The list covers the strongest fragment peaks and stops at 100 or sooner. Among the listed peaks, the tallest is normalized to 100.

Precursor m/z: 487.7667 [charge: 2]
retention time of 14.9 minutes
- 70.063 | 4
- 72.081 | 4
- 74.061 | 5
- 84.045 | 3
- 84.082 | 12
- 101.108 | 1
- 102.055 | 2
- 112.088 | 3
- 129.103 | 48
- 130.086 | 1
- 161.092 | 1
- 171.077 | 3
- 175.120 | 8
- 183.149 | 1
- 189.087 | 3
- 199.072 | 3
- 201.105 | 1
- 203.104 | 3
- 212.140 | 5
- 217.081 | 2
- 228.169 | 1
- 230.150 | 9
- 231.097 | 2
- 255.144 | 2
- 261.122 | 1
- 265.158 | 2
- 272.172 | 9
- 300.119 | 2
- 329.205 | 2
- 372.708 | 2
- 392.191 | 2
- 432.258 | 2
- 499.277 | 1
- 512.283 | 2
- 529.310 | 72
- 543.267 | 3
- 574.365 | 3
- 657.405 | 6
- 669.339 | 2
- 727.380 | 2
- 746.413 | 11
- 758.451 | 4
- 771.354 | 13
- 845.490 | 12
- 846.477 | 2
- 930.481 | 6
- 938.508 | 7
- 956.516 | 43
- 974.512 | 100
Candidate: ESTKPASVR
Conf.: near certain, 99%
Molecular formula: C40H71N13O15
Error: -0.4 ppm
Intensity explained: 36%
Bonds covered: 6 of 8
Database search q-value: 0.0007
Source protein: Mediator of RNA polymerase II transcription subunit 24 (MED24, O75448)
Organism: Homo sapiens
Annotation:
175.120: y1+
432.258: y4+
529.310: y5+
265.158: y5++
657.405: y6+
329.205: y6++
758.451: y7+
845.490: y8+
217.081: b2+
543.267: b5+
512.283: y5-NH3+
199.072: b2-H2O+
300.119: b3-H2O+
392.191: b8-NH3++
102.055: a1+
189.087: a2+
70.063: imm P
72.081: imm V
74.061: imm T
84.045: imm E-H2O
84.082: imm K-NH3
101.108: imm K
112.088: imm R-NH3

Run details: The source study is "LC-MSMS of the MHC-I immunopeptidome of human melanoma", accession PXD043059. organism=Homo sapiens. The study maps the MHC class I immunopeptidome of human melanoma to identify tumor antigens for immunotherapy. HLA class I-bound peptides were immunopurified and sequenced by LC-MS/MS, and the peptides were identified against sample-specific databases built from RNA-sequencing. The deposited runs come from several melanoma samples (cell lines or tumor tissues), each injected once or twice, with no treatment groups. The sample: extract: MHC class I immunoprecipitated peptides. Measurement was carried out with no protease digestion. The spectra were recorded on orbitrap.